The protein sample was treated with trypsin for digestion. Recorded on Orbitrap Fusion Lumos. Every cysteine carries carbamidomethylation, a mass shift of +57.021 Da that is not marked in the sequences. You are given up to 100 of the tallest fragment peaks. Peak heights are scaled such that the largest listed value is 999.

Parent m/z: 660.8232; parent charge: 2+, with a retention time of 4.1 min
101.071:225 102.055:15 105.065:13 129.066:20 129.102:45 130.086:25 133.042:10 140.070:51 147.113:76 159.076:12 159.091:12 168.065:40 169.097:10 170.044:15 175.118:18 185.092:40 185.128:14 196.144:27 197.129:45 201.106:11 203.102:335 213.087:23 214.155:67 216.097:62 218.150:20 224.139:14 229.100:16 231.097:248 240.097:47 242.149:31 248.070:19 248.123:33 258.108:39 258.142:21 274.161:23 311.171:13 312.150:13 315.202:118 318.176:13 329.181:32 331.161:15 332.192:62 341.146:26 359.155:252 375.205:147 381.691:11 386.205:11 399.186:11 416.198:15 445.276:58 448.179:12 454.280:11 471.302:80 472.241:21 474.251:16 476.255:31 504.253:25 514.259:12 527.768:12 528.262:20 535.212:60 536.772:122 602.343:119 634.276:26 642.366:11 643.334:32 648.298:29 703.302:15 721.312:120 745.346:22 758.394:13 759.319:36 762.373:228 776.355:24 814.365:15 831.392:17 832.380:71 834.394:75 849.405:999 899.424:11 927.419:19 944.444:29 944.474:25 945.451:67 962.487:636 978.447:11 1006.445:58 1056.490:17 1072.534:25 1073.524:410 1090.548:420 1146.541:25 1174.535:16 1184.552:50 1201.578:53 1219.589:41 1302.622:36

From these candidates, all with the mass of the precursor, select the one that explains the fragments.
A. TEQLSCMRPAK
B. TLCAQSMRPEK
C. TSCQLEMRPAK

A = TEQLSCMRPAK.

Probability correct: 99%
Peaks accounted for: 101.071 imm. Q, 102.055 imm. E, 129.102 y1-H2O, 130.086 y1-NH3, 133.042 imm. C(cam), 147.113 y1, 169.097 internal PA, 203.102 a2, 213.087 b2-H2O, 214.155 internal QL-CO, 218.150 y2, 231.097 b2, 240.097 internal EQ-H2O, 242.149 internal QL, 248.070 internal SC, 258.108 internal EQ, 311.171 internal QLS-H2O, 315.202 y3, 329.181 internal QLS, 331.161 a3, 341.146 b3-H2O, 359.155 b3, 381.691 y6^2, 416.198 y7-H2O^2, 448.179 internal CMR, 454.280 y4-NH3, 471.302 y4, 472.241 b4, 535.212 internal SCMR, 536.772 y9-H2O^2, 602.343 y5, 745.346 y6-NH3, 762.373 y6, 831.392 y7-H2O, 832.380 y7-NH3, 849.405 y7, 944.474 y8-H2O, 962.487 y8, 978.447 a8, 1006.445 b8, 1072.534 y9-H2O, 1073.524 y9-NH3, 1090.548 y9, 1146.541 a10, 1174.535 b10, 1201.578 y10-H2O, 1219.589 y10